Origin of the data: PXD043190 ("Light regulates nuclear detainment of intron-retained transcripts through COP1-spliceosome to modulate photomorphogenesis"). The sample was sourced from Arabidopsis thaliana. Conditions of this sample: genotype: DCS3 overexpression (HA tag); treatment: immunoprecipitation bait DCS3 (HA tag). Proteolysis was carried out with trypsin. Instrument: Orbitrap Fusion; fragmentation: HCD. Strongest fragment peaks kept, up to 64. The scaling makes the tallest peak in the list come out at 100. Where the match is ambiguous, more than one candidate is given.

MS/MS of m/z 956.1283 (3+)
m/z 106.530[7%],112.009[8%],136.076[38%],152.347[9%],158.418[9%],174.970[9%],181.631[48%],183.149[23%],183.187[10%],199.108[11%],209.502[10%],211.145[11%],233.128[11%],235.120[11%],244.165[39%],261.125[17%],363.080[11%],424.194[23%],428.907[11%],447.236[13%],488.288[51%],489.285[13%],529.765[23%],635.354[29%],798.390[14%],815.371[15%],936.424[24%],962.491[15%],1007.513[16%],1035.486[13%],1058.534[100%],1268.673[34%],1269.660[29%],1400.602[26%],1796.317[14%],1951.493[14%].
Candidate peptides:
1. YTPHPEPNVYDSPTPLPYYFPFPK - 90%
Modified residues: none
Molecular formula: C141H188N28O37
Precursor mass error: -2.1 ppm
Neutral mass: 2865.363 Da
Order not shown by the fragments: Y1-N8, Y10-S12, P13-T14, P15-L16, P17-Y19, P21-F22, P23-K24
Labelled peaks:
136.076  imm. Y
183.149  internal-PL-CO
199.108  internal-TP
211.145  internal-PL
233.128  internal-PY-CO
235.120  internal-PH
244.165  y2
261.125  internal-PY
488.288  y4
529.765  y8++
635.354  y5
815.371  internal-PYYFPF
936.424  b8
1035.486  b9
1058.534  y8
1268.673  y10
1400.602  b12